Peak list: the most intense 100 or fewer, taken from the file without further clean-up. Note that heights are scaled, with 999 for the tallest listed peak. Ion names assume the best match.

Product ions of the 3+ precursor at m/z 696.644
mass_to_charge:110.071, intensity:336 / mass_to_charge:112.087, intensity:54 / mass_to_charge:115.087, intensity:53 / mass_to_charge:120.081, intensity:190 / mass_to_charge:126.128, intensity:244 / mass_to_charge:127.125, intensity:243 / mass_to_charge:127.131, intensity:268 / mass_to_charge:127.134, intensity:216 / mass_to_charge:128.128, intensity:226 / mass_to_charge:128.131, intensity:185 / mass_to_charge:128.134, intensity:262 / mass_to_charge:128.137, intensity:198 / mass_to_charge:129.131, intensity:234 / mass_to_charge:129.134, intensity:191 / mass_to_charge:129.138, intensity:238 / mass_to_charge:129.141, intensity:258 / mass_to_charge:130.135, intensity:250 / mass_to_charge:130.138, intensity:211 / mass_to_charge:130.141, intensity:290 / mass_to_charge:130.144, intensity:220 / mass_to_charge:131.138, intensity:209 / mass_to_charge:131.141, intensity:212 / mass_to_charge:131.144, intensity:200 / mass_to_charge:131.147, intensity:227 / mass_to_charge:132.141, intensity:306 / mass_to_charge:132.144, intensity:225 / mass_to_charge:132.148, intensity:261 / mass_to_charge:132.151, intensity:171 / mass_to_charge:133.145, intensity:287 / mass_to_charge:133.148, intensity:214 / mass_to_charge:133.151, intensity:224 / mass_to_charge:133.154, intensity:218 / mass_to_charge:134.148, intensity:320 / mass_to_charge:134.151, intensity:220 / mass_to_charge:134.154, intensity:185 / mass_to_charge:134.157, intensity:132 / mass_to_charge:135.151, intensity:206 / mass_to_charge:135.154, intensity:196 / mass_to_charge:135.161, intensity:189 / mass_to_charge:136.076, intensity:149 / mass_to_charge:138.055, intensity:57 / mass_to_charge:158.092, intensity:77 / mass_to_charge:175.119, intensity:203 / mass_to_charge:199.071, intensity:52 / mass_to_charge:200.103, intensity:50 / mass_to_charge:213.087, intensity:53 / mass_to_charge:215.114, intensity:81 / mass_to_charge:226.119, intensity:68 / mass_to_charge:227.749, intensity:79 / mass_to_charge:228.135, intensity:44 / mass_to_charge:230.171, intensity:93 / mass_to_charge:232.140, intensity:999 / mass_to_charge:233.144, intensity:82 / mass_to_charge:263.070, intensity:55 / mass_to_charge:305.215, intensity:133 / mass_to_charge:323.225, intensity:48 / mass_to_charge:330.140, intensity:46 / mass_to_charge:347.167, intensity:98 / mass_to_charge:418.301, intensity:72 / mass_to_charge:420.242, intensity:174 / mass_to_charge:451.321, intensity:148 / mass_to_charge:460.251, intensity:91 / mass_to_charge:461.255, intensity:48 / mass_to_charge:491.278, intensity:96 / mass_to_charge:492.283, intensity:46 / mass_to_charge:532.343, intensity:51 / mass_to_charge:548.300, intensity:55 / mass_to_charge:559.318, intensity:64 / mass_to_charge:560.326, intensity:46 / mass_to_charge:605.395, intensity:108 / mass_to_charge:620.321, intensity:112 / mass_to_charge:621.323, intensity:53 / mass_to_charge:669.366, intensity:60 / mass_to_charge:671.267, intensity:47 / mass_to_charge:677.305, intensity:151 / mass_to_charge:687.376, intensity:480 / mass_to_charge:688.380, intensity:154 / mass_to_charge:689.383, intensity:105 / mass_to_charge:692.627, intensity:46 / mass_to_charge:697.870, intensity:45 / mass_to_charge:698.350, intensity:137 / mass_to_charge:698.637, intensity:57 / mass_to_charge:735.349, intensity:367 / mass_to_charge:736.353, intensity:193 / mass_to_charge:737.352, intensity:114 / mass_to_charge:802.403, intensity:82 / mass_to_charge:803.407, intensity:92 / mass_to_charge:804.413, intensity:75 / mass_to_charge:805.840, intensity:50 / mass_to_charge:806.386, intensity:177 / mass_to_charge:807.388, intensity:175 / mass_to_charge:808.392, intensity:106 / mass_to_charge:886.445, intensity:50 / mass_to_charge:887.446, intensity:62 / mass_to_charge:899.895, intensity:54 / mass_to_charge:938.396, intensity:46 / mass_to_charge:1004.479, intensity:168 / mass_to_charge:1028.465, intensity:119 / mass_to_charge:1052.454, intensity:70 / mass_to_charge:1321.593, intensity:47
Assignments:
112.087 immonium R-NH3
126.128 reporter ion
127.125 reporter ion
127.131 reporter ion
127.134 reporter ion
128.128 reporter ion
128.131 reporter ion
128.134 reporter ion
128.137 reporter ion
129.131 reporter ion
129.134 reporter ion
129.138 reporter ion
129.141 reporter ion
130.135 reporter ion
130.138 reporter ion
130.141 reporter ion
130.144 reporter ion
131.138 reporter ion
131.141 reporter ion
131.144 reporter ion
131.147 reporter ion
132.141 reporter ion
132.144 reporter ion
132.148 reporter ion
132.151 reporter ion
133.145 reporter ion
133.148 reporter ion
133.151 reporter ion
133.154 reporter ion
134.148 reporter ion
134.151 reporter ion
134.154 reporter ion
134.157 reporter ion
135.151 reporter ion
135.154 reporter ion
135.161 reporter ion
158.092 y1-NH3
175.119 y1
215.114 y2-NH3
228.135 internal-GAV
232.140 y2
233.144 y2 13C
263.070 internal-M[+15.9949]D
305.215 intact tag
330.140 y3-NH3
347.167 y3
420.242 b1
460.251 y4
461.255 y4 13C
491.278 b2
492.283 b2 13C
559.318 y5
560.326 y5 13C
620.321 b3
621.323 b3 13C
669.366 y7-H2O
687.376 y7
688.380 y7 13C
689.383 y7 13C2
735.349 b4
736.353 b4 13C
737.352 b4 13C2
802.403 y8
806.386 b5
807.388 b5 13C
808.392 b5 13C2
Proposed peptide: [+304.2071]-DAEDAM[+15.9949]DAM[+15.9949]DGAVLDGR [99%]
Modifications: a TMTpro tag on the N-terminus, oxidation on M6 and oxidation on M9
Share of listed intensity explained: 81%
Bonds covered: 12 of 16
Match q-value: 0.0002
Protein match: Serine/arginine-rich splicing factor 2 (SRSF2, Q01130)
Organism: Homo sapiens
Neutral mass: 2086.910 Da
Residues the ladder does not order: M6-M9, G11-A12

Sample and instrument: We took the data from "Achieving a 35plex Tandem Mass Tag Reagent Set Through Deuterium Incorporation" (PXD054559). The sample is from Homo sapiens. Recorded for this sample: material: cells. The peptides come from proteins digested with trypsin. Precursors were fragmented using HCD.